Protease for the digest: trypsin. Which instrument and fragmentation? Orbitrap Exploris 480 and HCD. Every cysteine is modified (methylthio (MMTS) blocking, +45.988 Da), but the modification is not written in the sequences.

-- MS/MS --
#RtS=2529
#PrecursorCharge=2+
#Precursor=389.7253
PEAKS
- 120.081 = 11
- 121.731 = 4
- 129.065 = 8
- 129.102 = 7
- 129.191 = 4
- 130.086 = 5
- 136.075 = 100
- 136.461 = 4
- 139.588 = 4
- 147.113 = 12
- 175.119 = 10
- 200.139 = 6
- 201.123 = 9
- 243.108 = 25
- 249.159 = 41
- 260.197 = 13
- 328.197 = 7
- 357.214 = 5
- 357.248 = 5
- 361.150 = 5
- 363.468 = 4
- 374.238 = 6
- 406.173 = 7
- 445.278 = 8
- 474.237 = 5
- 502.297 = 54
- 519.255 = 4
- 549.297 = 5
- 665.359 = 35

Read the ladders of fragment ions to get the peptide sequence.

Neutral precursor mass: 777.436 Da, from m/z 389.7253 at charge 2+.

Start at 19.018 (water plus a proton) and follow the y series from the C-terminus:
y1 147.113: +128.095 = K
y2 260.197: +113.084 = L/I
y3 374.238: +114.041 = N
y4 445.278: +71.040 = A
y5 502.297: +57.019 = G
y6 665.359: +163.062 = Y
The gap from the last y ion to the whole peptide (MH+) is 113.08, which corresponds to L/I

LYGANLK matches; calculated mass 777.438 Da. Telling L from I takes more than these masses.

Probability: 99%
Peak assignments: Y immonium at 136.08, y5 at 502.30, a2 at 249.16, y6 at 665.36, int(GAN) at 243.11, y2 at 260.20, y1 at 147.11, y4 at 445.28, int(GA) at 129.07, int(YGAN) at 406.17, y1-18 at 129.10, y3 at 374.24, y1-17 at 130.09, y3-17 at 357.21, b5 at 519.26